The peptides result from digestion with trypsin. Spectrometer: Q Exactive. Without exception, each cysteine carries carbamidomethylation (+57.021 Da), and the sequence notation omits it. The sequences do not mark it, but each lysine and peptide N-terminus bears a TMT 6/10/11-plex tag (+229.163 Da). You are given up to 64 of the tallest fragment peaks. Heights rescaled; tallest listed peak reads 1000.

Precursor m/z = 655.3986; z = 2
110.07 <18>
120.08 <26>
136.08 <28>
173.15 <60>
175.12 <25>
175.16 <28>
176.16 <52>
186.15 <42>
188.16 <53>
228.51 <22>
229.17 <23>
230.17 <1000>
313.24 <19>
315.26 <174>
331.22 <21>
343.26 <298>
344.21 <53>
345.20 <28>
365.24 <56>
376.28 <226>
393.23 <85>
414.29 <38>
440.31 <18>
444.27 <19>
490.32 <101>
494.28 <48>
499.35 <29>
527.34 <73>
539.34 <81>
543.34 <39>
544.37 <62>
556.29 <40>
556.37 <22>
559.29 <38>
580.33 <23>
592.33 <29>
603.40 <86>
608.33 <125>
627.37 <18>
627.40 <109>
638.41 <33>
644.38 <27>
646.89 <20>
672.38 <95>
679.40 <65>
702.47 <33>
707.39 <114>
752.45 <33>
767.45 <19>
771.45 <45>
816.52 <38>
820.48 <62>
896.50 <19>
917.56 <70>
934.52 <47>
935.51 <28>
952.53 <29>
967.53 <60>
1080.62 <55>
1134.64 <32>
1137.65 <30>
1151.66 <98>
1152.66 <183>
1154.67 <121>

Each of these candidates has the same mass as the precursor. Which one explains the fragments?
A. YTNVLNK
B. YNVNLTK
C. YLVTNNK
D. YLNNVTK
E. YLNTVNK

Option: A; peptide: YTNVLNK.

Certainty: secure
Matched peaks:
cleaved tag: 230.17
y1: 376.28
b3: 608.33
b4: 707.39
y2: 490.32
y3: 603.40
b1: 393.23
y6: 917.56
a4: 679.40
b5: 820.48
a1: 365.24
b2: 494.28
b6: 934.52
y5: 816.52
y4: 702.47
Y immonium: 136.08
a3: 580.33
parent-17^2: 646.89